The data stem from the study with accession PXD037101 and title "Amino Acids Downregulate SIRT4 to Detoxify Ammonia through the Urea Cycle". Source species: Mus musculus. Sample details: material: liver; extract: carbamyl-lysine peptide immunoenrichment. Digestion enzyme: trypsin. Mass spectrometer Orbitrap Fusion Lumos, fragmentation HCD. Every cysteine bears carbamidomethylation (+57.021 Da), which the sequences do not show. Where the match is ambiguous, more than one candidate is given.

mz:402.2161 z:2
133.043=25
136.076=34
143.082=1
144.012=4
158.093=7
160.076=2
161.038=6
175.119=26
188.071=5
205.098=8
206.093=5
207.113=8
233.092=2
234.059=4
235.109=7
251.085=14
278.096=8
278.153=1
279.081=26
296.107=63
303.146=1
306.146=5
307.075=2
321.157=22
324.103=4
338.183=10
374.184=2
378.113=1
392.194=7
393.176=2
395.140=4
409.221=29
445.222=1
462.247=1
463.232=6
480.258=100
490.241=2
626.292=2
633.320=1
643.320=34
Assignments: y1 +R at 175.119, y5 at 633.320, y1-NH3 at 158.093
Candidate: VALEESR
Reliability: high
Precursor error: -1.0 ppm
Cleavages seen: 2 of 6
Source protein: Melanoma inhibitory activity protein 2 (Mia2, Q91ZV0)
Protein positions: 841-847